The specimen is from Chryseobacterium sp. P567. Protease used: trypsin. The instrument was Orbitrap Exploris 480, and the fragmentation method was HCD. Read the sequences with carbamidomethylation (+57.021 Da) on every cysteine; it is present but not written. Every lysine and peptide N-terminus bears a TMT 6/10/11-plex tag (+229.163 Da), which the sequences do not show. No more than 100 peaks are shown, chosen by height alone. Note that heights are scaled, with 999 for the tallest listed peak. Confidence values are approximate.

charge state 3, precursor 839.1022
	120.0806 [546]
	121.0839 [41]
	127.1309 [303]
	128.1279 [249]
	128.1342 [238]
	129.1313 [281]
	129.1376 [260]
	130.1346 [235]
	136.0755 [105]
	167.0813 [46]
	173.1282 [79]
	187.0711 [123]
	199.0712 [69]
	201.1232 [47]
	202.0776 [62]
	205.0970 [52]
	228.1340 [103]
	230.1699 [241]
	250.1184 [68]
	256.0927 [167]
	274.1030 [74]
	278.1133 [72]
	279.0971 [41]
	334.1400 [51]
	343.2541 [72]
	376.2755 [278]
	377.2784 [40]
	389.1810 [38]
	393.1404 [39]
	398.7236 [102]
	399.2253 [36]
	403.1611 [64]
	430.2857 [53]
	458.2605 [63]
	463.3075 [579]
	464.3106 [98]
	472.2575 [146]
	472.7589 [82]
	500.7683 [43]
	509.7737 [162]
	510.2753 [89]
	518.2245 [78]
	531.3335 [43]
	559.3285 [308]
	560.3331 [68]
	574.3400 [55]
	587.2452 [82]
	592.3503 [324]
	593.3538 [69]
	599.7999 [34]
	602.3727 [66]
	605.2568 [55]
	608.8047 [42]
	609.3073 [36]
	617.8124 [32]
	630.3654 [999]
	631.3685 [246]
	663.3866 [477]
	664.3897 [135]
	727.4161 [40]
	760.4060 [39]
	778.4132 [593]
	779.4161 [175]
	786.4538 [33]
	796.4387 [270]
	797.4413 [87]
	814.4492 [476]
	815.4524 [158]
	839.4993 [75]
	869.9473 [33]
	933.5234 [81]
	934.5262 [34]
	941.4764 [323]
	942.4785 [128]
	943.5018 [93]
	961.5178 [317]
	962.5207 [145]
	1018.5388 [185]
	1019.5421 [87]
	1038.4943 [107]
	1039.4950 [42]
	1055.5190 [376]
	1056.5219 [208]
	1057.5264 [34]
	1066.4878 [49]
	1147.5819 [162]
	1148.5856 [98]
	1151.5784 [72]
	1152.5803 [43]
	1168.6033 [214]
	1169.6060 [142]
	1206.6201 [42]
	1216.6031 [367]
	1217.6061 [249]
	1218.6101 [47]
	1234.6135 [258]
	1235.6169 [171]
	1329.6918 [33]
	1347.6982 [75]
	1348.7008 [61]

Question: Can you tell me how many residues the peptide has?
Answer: 19 residues long.

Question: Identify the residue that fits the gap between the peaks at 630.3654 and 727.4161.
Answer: The step is 97.0507; proline (P) has residue mass 97.0528 and matches it.

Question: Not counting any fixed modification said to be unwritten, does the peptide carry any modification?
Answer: Negative.

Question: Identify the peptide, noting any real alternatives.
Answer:
1. LSEAPSFGESILNYDAESK (confident)

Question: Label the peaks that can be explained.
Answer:
ion	m/z
imm F	120.0806
imm F iso1	121.0839
tag reporter	127.1309
tag reporter	128.1279
tag reporter	128.1342
tag reporter	129.1313
tag reporter	129.1376
tag reporter	130.1346
imm Y	136.0755
int. SI-28	173.1282
int. GE	187.0711
int. SI	201.1232
int. FG	205.0970
int. LN	228.1340
whole tag	230.1699
int. NY-28	250.1184
int. GES-18	256.0927
int. GES	274.1030
int. NY	278.1133
int. YD	279.0971
int. FGE	334.1400
b1	343.2541
y1	376.2755
y1 iso1	377.2784
int. PSFG	389.1810
int. NYD	393.1404
b2	430.2857
y2	463.3075
y2 iso1	464.3106
int. PSFGE	518.2245
a3	531.3335
b3	559.3285
b3 iso1	560.3331
y3-18	574.3400
y3	592.3503
y3 iso1	593.3538
a4	602.3727
int. PSFGES	605.2568
b4	630.3654
b4 iso1	631.3685
y4	663.3866
y4 iso1	664.3897
b5	727.4161
y5-18	760.4060
y5	778.4132
y5 iso1	779.4161
a6	786.4538
b6-18	796.4387
b6-18 iso1	797.4413
b6	814.4492
b6 iso1	815.4524
a7	933.5234
a7 iso1	934.5262
y6	941.4764
y6 iso1	942.4785
b7-18	943.5018
b7	961.5178
b7 iso1	962.5207
b8	1018.5388
b8 iso1	1019.5421
y7-17	1038.4943
y7-17 iso1	1039.4950
y7	1055.5190
y7 iso1	1056.5219
y7 iso2	1057.5264
b9	1147.5819
b9 iso1	1148.5856
y8-17	1151.5784
y8-17 iso1	1152.5803
y8	1168.6033
y8 iso1	1169.6060
a10	1206.6201
b10-18	1216.6031
b10-18 iso1	1217.6061
b10-18 iso2	1218.6101
b10	1234.6135
b10 iso1	1235.6169
b11-18	1329.6918
b11	1347.6982
b11 iso1	1348.7008